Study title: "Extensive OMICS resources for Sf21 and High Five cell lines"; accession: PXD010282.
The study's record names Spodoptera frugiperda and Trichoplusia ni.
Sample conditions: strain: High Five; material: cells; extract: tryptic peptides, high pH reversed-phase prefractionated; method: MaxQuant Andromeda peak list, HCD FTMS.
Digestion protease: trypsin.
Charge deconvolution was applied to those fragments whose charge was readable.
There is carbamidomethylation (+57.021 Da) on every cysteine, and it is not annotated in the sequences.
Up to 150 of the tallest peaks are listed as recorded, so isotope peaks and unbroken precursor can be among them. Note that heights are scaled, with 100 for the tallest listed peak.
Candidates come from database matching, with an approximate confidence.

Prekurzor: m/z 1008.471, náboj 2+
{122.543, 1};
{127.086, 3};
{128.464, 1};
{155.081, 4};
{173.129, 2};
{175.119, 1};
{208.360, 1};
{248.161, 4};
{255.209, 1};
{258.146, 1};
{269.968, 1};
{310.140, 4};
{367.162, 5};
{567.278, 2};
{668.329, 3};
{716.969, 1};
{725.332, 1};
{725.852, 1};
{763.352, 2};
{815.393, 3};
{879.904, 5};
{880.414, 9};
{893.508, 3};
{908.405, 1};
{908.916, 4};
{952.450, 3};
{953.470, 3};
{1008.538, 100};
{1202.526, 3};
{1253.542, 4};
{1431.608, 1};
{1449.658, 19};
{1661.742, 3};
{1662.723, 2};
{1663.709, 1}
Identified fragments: 248.161 = y2+ +TK | 668.329 = y6+ | 815.393 = y7+ +F | 952.450 = y8+ +H | 1253.542 = y11+ +GED | 1661.742 = y15+ | 879.904 = y16++ +P | 908.405 = y17++ +G | 258.146 = b3+ +SLG | 567.278 = b6+ +PPD | 1449.658 = b14+ | 725.332 = b14++ | 173.129 = a2+ | 127.086 = int. GP-CO | 155.081 = int. GP | 310.140 = int. PPD | 367.162 = int. GPPD
Top hit: SLGPPDPVGEDHFTGFDTK
Confidence: confident, 99%
Modifications: none
Matched intensity: 34%
Neutral mass: 2014.927 Da
Order not fixed by the main ion series: S1-L2, P5-D6, P7-V8, G9-D11, G15-D17, T18-K19